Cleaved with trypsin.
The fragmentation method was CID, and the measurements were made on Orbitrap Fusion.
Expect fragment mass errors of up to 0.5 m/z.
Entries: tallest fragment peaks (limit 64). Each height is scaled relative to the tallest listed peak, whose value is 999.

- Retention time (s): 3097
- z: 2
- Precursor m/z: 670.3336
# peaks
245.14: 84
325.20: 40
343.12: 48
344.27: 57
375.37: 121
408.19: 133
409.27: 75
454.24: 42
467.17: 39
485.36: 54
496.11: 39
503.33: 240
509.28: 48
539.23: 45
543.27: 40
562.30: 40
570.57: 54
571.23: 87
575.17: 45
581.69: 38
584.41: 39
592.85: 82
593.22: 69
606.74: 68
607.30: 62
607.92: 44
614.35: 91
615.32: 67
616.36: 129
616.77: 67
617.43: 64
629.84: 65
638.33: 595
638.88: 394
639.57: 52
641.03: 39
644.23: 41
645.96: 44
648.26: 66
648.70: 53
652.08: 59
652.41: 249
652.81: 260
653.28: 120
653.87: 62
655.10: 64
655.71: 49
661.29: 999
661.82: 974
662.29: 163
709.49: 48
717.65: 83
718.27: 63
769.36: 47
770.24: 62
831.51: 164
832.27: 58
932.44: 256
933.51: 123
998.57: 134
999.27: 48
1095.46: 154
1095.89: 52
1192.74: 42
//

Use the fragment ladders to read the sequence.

The precursor ion (m/z 670.3336, charge 2+) has a neutral mass of 1338.653 Da.

From the C-terminus, the y series, with water plus one proton (19.018) as its origin:
y ion 375.37: +356.35 = residues not identified by this step
y ion 503.33: +127.96 = K/Q
y ion 616.36: +113.03 = L/I
y ion 717.65: +101.29 = T
y ion 831.51: +113.86 = N
y ion 932.44: +100.93 = T
y ion 1095.46: +163.02 = Y
y ion 1192.74: +97.28 = P
Mass difference, last y ion to MH+: 146.92 = a mass that would fit F, or M(+15.99)

b series, read from the N-terminus, starting from a proton (1.007):
b2 245.14: +244.13 = a gap consistent with D + E, or F + P, or L/I + M, or M(+15.99) + P
b3 408.19: +163.05 = Y
b4 509.28: +101.09 = T

Together the steps give {146.92}PYTNTL(K/Q){356.35}, with each open stretch written as its mass. I and L are not distinguished.

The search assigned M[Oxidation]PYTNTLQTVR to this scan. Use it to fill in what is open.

M[Oxidation] accounts for the 146.92 gap (calc. 147.035).
TVR accounts for the 356.35 gap (calc. 356.217).
Whole peptide: calculated 1338.660 Da, measured 1338.653.

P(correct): 99%
Peak assignments: 375.37 is y3, 503.33 is y4, 616.36 is y5, 717.65 is y6, 831.51 is y7, 932.44 is y8, 1095.46 is y9, 1192.74 is y10, 245.14 is b2, 408.19 is b3, 509.28 is b4, 485.36 is y4-H2O, 661.29 is p-H2O^2, 933.51 is y8+i